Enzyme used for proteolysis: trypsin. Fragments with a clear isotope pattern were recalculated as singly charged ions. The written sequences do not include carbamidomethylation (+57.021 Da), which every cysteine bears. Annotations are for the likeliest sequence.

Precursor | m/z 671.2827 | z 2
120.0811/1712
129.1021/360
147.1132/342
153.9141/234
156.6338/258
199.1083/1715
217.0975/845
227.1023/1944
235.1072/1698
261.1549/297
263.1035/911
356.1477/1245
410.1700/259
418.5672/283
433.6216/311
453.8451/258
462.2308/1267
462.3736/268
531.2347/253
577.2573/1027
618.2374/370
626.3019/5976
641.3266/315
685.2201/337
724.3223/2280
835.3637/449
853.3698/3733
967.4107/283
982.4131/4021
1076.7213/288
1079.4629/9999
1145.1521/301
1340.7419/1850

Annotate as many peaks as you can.
1079.4629 (y9) | 982.4131 (y8) | 853.3698 (y7) | 724.3223 (y6) | 227.1023 (int PE) | 199.1083 (int PE-CO) | 120.0811 (imm. F) | 235.1072 (a2) | 462.2308 (y4) | 356.1477 (int PEE) | 577.2573 (y5) | 263.1035 (b2) | 835.3637 (y7-H2O) | 618.2374 (b5) | 129.1021 (y1-H2O) | 147.1132 (y1) | 261.1549 (y2) | 531.2347 (y9-H2O++)

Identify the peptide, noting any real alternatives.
{"FDPEEFDSNNK": "99%"}

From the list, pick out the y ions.
y1, y2, y4, y5, y6, y7, y8 and y9.

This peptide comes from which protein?
unspecific monooxygenase (LOC113500158, A0A7E5W7L0, Trichoplusia ni), residues 430 to 440; the same sequence is also encoded elsewhere (other genes: 1).